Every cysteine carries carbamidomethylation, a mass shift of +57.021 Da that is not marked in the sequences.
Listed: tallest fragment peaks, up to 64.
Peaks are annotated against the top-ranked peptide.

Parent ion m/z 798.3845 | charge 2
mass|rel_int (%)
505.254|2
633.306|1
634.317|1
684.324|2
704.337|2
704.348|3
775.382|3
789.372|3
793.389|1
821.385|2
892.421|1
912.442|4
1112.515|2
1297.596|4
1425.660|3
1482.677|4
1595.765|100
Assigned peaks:
* 505.254 = y4
* 633.306 = y5 +Q
* 704.348 = y6 +A
* 775.382 = y7 +A
* 912.442 = y8 +H
* 1112.515 = y10 +AE
* 1297.596 = y13 +GGA
* 1425.660 = y14 +Q
* 1482.677 = y15 +G
* 684.324 = b8
* 821.385 = b9 +H
* 892.421 = b10 +A
* 704.337 = y14-H2O²⁺
* 793.389 = a9
* 789.372 = precursor-H2O²⁺
* 1595.765 = precursor
What it could be: {"LGQGGAAEHAAQAVCR": "confident, 99%"}
Modifications: only the fixed ones
Formula: C64H106N24O22S
Theoretical neutral mass: 1594.7634 Da
Error: -5.6 ppm
Bonds covered: 9 of 15
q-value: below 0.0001
Protein match: Lipid-A-disaccharide synthase (Amuc_2052, B2UP91)
Protein positions: 357-372
Precursor neutral mass: 1594.754 Da
Residues the ladder does not order: G4-A6, A7-E8, A13-R16

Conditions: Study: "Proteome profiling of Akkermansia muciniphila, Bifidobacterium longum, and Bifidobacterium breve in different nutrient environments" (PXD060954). The sample analysed here came from Akkermansia muciniphila ATCC BAA-835. Recorded for this sample: strain: ATCC BAA-835; treatment: monoculture; medium: BHI base medium; material: cell pellet; time: 24 h. Proteins were cut into peptides with trypsin. Run on timsTOF Pro.